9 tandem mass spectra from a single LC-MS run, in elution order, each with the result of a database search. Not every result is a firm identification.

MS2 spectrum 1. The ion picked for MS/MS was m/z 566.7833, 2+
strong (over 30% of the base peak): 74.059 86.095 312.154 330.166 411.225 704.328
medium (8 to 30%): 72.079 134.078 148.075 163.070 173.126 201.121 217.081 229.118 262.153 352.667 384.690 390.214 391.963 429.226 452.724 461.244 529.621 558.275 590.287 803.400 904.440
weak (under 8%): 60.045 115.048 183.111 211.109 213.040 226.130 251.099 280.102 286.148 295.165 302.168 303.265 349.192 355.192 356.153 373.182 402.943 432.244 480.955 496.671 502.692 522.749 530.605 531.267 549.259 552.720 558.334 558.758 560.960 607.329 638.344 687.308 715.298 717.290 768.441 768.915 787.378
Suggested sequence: [Formyl]-SITVNEAQSR
Reliability: 85%
PTMs: formylation on the N-terminus
Cleavages seen: 7 of 9
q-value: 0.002
Explained peaks: y6 at 704.328, b4-H2O at 411.225, b3-H2O at 312.154, imm L/I at 86.095, b3 at 330.166, imm T at 74.059, a2 at 201.121, y2 at 262.153, b2 at 229.118, y5 at 590.287, y7 at 803.400, y8 at 904.440, y4 at 461.244, y3 at 390.214, imm V at 72.079, b4 at 429.226, precursor-NH3++ at 558.275, y8++ at 452.724, y6++ at 352.667, y6-NH3 at 687.308, y3-NH3 at 373.182, a3 at 302.168, b2-H2O at 211.109, imm S at 60.045

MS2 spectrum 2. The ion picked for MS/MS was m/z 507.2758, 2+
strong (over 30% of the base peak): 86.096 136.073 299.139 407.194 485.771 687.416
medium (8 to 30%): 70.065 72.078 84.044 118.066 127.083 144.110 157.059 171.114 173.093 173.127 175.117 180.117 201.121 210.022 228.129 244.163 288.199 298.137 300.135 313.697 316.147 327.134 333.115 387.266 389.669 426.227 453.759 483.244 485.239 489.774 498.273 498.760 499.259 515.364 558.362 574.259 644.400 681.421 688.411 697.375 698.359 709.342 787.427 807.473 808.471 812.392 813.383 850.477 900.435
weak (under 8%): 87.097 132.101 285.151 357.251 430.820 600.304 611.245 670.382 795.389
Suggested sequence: YYEK[Carbamyl]VLR
Reliability: 90%
PTMs: carbamylation on K4
Cleavages seen: 6 of 6
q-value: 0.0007
Explained peaks: imm Y at 136.073, a2 at 299.139, imm L/I at 86.096, y5 at 687.416, y3 at 387.266, y2 at 288.199, imm V at 72.078, y1 at 175.117, b2 at 327.134, precursor-NH3++ at 498.760, y6 at 850.477, imm E-H2O at 84.044, y4 at 558.362, precursor-H2O++ at 498.273, y5-NH3 at 670.382

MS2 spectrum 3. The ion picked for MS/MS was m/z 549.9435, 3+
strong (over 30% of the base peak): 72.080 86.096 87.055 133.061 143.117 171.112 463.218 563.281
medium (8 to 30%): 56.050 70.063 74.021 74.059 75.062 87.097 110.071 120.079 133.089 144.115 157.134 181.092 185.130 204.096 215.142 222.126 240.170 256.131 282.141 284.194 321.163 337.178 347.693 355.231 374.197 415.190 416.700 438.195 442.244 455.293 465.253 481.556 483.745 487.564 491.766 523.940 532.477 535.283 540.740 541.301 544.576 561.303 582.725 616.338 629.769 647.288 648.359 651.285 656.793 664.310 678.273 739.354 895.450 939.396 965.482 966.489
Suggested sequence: unidentified

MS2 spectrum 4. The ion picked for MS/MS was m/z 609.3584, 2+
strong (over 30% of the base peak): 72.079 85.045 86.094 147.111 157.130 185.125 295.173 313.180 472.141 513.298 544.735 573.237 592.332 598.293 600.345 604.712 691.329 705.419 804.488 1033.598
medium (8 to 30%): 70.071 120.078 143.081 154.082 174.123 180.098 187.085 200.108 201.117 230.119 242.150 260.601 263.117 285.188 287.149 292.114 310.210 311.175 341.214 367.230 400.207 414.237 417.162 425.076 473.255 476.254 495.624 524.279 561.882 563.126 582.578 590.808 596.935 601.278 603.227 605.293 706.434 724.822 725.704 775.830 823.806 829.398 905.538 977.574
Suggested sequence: ALGATVIGTVSTK
Reliability: 99%
PTMs: none
Cleavages seen: 7 of 12
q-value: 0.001
Explained peaks: y7 at 705.419, y11 at 1033.598, b2 at 185.125, imm V at 72.079, y6 at 592.332, imm L/I at 86.094, b6 at 513.298, y8 at 804.488, precursor-H2O++ at 600.345, b4-H2O at 295.173, y1 at 147.111, b3 at 242.150, y9 at 905.538, b5 at 414.237

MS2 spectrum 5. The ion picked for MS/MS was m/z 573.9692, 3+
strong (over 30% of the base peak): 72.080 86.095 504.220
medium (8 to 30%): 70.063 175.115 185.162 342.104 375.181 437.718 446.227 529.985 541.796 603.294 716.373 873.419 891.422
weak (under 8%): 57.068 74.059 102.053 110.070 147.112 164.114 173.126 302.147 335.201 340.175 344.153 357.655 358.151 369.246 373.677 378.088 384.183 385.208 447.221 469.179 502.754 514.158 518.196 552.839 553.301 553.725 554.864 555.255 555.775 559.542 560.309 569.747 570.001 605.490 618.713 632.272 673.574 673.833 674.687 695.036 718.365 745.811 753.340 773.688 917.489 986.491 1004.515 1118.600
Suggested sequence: VFHYGSISLIVEPCR
Reliability: 85%
PTMs: none
Cleavages seen: 5 of 14
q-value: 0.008
Explained peaks: imm L/I at 86.095, imm V at 72.080, y4 at 504.220, y3 at 375.181, y5 at 603.294, y6 at 716.373, imm P at 70.063, b8-H2O at 873.419, b8++ at 446.227, b8 at 891.422, y3-NH3 at 358.151, b9++ at 502.754, imm H at 110.070, b9-H2O at 986.491, b9 at 1004.515, y5++ at 302.147

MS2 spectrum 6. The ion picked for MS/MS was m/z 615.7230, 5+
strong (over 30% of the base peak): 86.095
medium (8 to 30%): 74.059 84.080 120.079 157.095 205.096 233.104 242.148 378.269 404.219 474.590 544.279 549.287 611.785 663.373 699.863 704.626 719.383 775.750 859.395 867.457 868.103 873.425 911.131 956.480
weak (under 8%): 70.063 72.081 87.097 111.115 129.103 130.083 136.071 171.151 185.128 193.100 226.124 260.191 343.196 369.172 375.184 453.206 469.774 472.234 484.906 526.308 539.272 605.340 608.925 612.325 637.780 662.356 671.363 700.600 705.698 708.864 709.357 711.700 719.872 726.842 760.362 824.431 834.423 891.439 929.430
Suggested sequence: LQTMEQQVHLQDALNDALKEEIQHLK as its M+2 isotope
Reliability: 65%
Explained peaks: imm L/I at 86.095, b2 at 242.148, y12++ at 719.383, y1++ at 74.059, imm K-NH3 at 84.080, b7 at 859.395, b3 at 343.196, imm L/I isotope at 87.097, y18+++ at 705.698, imm V at 72.081, y11++ at 662.356, b9-H2O++ at 539.272, y1-NH3 at 130.083, y2 at 260.191

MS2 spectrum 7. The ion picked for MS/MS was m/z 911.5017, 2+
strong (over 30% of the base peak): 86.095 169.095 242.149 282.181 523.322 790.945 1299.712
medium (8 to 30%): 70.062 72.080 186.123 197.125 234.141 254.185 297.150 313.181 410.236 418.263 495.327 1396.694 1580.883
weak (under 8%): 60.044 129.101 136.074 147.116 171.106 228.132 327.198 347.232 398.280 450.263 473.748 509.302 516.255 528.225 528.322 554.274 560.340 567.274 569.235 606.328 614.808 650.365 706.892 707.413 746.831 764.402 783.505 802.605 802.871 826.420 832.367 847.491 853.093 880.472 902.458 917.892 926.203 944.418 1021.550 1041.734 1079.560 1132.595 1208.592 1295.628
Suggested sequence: IGVGVTSQ[Deamidated]AQSIFDALSK
Reliability: 70%
Explained peaks: imm L/I at 86.095, y13 at 1396.694, y2 at 234.141, imm V at 72.080, y4 at 418.263, y3 at 347.232, y8 at 880.472, y1-H2O at 129.101, y5-NH3 at 516.255, y1 at 147.116, b4 at 327.198, y10 at 1079.560, y12 at 1295.628, y11 at 1208.592, precursor-H2O++ at 902.458, y16++ at 826.420, b6-H2O at 509.302, imm S at 60.044

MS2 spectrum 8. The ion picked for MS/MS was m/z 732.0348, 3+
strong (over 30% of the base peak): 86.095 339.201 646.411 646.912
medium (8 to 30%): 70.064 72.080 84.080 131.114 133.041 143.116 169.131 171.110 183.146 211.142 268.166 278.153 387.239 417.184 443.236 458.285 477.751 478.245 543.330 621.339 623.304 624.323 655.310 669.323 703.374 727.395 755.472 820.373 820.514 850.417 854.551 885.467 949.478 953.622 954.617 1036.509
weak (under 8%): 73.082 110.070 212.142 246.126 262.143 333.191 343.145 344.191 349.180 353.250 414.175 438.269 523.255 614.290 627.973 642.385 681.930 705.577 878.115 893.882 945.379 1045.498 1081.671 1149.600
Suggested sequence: SK[Carbamyl]GVDELLC[Carbamidomethyl]ISVNDPFVMK
Reliability: 25%
Alternatives: [Carbamyl]-SKGVDELLC[Carbamidomethyl]ISVNDPFVMK, probability 5%
Localization is not certain.
Explained peaks, assuming the first: imm L/I at 86.095, imm V at 72.080, imm P at 70.064, y9 at 1036.509, y7 at 850.417, y5 at 621.339, y11++ at 655.310, imm K-NH3 at 84.080, y8 at 949.478, b8 at 885.467, b11++ at 623.304, b8++ at 443.236, y2 at 278.153, b9 at 1045.498, y10 at 1149.600, b9++ at 523.255

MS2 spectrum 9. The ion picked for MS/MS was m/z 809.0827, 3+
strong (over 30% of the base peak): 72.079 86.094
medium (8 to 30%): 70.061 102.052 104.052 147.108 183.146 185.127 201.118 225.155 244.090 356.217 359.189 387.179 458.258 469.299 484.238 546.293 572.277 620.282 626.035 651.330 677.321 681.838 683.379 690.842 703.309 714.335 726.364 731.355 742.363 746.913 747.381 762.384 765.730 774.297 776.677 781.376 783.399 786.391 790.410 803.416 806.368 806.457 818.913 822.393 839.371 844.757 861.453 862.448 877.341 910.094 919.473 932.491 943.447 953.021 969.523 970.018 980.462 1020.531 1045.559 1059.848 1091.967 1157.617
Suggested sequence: LSGETTIQNAITELAAIMGENVK plus a sodium ion in place of a proton (+21.982 Da), site not determined
Reliability: 40%
Explained peaks: imm L/I at 86.094, imm V at 72.079, y16++ at 862.448, y5 at 546.293, y6 at 677.321, y8 at 861.453, y9 at 932.491, y7 at 790.410, precursor-NH3+++ at 803.416, y10 at 1045.559, imm M at 104.052

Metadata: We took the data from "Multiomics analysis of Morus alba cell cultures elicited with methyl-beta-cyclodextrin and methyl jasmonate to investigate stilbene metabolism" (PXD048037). The origin of the sample is Morus alba. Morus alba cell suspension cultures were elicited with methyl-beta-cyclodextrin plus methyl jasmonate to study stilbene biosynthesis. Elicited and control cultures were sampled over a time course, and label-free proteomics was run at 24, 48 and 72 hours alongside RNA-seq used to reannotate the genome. Conditions of this sample: material: suspension culture cells; extract: total protein, phenol extraction, tryptic digest. The digesting enzyme was trypsin. Spectra from 6550 iFunnel Q-TOF LC/MS, fragmentation method CID.